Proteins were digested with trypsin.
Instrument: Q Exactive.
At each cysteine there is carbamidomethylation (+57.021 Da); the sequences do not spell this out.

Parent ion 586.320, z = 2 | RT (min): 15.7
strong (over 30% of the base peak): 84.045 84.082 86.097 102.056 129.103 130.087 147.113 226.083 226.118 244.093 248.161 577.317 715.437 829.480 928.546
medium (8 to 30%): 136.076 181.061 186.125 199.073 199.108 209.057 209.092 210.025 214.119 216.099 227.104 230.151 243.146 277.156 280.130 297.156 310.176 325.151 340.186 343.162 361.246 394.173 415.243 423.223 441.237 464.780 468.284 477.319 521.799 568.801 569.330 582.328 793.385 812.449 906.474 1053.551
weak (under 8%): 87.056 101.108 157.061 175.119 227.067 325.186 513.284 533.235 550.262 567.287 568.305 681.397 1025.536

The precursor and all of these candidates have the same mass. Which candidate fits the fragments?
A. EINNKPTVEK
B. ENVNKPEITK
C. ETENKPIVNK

B: ENVNKPEITK. Series b and y, matched ions: 3 for A, 12 for B and 3 for C.

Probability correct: 0.99
Peak assignments: {"immonium E-H2O": 84.045, "immonium K-NH3": 84.082, "immonium L/I": 86.097, "immonium N": 87.056, "immonium K": 101.108, "a1": 102.056, "y1-H2O": 129.103, "y1-NH3": 130.087, "y1": 147.113, "internal NV-CO": 186.125, "internal PE-CO": 199.108, "internal PE-H2O": 209.092, "internal NV": 214.119, "a2": 216.099, "b2-H2O": 226.083, "b2-NH3": 227.067, "internal PE": 227.104, "y2-H2O": 230.151, "internal NK": 243.146, "b2": 244.093, "y2": 248.161, "b3-H2O": 325.151, "internal PEI": 340.186, "b3": 343.162, "y3": 361.246, "y7 2+": 415.243, "internal PEIT": 441.237, "y8 2+": 464.780, "internal KPEI": 468.284, "y9-NH3 2+": 513.284, "y9 2+": 521.799, "b5-H2O": 567.287, "y5-H2O": 569.330, "precursor-H2O 2+": 577.317, "y6": 715.437, "b7-H2O": 793.385, "y7-NH3": 812.449, "y7": 829.480, "b8-H2O": 906.474, "y8": 928.546, "b9": 1025.536}